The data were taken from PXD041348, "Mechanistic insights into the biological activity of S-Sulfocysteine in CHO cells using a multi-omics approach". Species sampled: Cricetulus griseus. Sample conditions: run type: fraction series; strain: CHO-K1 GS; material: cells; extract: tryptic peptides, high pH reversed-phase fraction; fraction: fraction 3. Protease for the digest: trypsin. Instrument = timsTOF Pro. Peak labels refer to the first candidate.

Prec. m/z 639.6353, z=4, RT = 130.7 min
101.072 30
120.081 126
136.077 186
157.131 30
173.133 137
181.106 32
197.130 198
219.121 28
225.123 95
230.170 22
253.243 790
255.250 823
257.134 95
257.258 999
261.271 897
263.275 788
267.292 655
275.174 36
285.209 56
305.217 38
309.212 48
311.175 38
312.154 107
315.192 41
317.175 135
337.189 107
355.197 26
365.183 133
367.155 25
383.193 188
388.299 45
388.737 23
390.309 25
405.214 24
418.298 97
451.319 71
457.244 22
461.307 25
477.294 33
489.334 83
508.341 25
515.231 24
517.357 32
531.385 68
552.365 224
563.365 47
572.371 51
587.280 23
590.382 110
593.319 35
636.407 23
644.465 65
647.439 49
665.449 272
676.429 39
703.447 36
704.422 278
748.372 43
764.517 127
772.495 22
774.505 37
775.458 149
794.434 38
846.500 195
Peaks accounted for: 101.072 = immonium Q | 388.737 = y(5)-H2O^2 | 418.298 = b(1) | 451.319 = y(1) | 508.341 = y(2) | 531.385 = b(2) | 644.465 = b(3) | 703.447 = b(7)^2
Leading candidate: [TMTpro]-IILEAEK[TMTpro]IDGAASQGK[TMTpro]
Posterior probability: 0.90
Modified residues: a TMTpro tag on the N-terminus, a TMTpro tag on K7 and a TMTpro tag on K16; Theoretical neutral mass: 2554.5152 Da; Share of listed intensity explained: 4%; Observed mass: 2554.512 Da; Order taken from the database: E4-K7, I8-Q14